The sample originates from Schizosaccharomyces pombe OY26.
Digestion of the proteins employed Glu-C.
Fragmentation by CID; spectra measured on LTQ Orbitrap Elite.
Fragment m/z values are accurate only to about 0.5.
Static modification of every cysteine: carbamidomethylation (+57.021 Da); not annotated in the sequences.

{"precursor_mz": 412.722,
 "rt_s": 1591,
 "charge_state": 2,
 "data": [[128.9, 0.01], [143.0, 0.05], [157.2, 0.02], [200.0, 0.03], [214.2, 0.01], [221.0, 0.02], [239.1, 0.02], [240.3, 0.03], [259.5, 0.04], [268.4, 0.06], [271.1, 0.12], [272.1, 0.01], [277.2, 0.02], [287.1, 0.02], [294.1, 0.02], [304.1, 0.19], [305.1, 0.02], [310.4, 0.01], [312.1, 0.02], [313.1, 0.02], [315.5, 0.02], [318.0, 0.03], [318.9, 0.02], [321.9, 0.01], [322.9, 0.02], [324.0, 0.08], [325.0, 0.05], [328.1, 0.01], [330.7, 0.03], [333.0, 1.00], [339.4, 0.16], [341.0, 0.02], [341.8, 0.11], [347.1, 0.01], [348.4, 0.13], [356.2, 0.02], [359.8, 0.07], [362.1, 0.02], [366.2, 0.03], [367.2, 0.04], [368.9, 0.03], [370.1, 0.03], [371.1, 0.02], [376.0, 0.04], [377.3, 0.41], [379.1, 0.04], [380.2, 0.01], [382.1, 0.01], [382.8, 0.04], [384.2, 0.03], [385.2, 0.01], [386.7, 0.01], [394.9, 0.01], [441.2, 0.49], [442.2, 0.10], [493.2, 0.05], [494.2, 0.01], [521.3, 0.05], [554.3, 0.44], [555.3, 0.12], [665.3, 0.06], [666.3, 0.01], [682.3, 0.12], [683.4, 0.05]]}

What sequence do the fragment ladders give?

The precursor appears at m/z 412.722 with charge 2+; its neutral mass is 823.429 Da.

In the y series, reading runs from the C-terminus and begins at water plus a proton (19.018):
y2 304.1: +285.1 = tentatively E + R, or V + W, order unknown
y3 441.2: +137.1 = H
y4 554.3: +113.1 = L/I
y5 682.3: +128.0 = K/Q
MH+ minus the last y ion: 142.1 = a mass that would fit A + A

With a proton (1.007) as the starting point, the b ladder from the N-terminus reads:
b2 143.0: +142.0 = a mass that would fit A + A
b3 271.1: +128.1 = K/Q
b4 384.2: +113.1 = L/I
b5 521.3: +137.1 = H
MH+ - H2O - last b ion: 285.1 = tentatively E + R, or V + W, order unknown

These singly charged ions give only part of the sequence: [gap 142.0](K/Q)LH[gap 285.1]. I and L are not distinguished.

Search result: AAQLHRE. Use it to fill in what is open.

AA weighs 142.074, for the gap of 142.0.
RE weighs 285.144, for the gap of 285.1.
The peptide's calculated mass is 823.430 Da.

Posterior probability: 99%
Explained peaks: 441.2 is y3; 554.3 is y4; 377.3 is y6^2; 304.1 is y2; 339.4 is b6^2; 271.1 is b3; 555.3 is y4 iso1; 682.3 is y5; 341.8 is y5^2; 442.2 is y3 iso1; 665.3 is y5-17; 521.3 is b5; 493.2 is a5; 143.0 is b2; 683.4 is y5 iso1; 367.2 is b4-17; 384.2 is b4; 366.2 is b4-18; 356.2 is a4; 666.3 is y5-17 iso1